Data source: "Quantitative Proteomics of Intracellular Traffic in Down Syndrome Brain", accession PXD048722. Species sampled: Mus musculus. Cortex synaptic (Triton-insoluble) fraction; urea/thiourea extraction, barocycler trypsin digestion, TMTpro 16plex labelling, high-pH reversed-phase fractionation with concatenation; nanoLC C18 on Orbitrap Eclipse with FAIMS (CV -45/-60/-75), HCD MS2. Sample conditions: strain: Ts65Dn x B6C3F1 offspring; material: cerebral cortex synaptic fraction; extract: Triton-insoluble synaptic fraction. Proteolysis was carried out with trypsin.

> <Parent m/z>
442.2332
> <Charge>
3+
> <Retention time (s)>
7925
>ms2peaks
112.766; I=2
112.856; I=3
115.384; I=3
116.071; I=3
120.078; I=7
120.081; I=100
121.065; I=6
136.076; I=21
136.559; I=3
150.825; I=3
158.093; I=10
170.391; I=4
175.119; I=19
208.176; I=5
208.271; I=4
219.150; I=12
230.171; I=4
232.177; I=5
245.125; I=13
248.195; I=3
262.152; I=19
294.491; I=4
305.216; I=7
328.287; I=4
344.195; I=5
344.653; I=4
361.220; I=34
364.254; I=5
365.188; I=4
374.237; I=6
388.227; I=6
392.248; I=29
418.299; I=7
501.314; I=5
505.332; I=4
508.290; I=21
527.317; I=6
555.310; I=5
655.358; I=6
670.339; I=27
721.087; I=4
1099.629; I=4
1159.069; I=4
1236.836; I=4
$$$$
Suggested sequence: (+304.21)-SYDFFVSR
P(correct): 99%
Mods: a TMTpro tag on the N-terminus | Elemental formula: C56[13C]7H90N12[15N]2O17 | Share of listed intensity explained: 72% | Bonds covered: 7 of 7 | From protein: Protein EFR3 homolog B (Efr3b, Q6ZQ18) | Position in protein: 138-145 | Taxon: Mus musculus | Measured neutral mass: 1323.678 Da
Fragment matches: 175.119 y1, 262.152 y2, 361.220 y3, 508.290 y4, 655.358 y5, 392.248 b1, 555.310 b2, 670.339 b3, 158.093 y1-NH3, 245.125 y2-NH3, 344.195 y3-NH3, 364.254 a1, 527.317 a2, 120.081 immonium F, 136.076 immonium Y, 305.216 cleaved tag